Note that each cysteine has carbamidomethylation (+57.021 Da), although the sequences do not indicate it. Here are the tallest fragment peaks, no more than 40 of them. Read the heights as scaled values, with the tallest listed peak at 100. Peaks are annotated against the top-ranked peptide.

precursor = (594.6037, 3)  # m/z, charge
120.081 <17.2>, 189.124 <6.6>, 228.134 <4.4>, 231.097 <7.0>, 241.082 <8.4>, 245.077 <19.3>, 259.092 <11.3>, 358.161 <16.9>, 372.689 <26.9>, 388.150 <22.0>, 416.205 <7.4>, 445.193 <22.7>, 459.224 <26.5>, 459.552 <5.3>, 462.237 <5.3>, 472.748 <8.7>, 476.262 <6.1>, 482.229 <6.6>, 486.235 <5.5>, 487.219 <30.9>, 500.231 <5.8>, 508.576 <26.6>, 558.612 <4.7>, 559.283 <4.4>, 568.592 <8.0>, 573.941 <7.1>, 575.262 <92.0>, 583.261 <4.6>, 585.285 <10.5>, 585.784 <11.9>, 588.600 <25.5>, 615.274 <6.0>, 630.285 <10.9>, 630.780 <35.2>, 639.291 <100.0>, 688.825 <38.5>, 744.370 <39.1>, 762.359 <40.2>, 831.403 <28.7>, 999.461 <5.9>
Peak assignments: 482.229 -> y8++, 575.262 -> y10++, 639.291 -> y11++, 688.825 -> y12++, 459.552 -> y12+++, 762.359 -> y13++, 508.576 -> y13+++, 259.092 -> b2, 630.285 -> y11-H2O++, 630.780 -> y11-NH3++, 241.082 -> b2-H2O, 388.150 -> b3-H2O, 487.219 -> b4-H2O, 615.274 -> b5-H2O, 231.097 -> a2, 588.600 -> parent-H2O+++, 228.134 -> internal-VQ, 120.081 -> immonium F
Assignment: EEFVQGEVQDSHSYK - 90%
Molecular formula: C77H112N20O29; Calculated mass: 1780.7904 Da; Precursor mass error: -0.6 ppm; Bond coverage: 5 of 14; Neutral mass: 1780.789 Da

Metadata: Recorded for this sample: run type: standard. The technique used to fragment the peptides was HCD. No biological sample was used; the peptides were synthesised.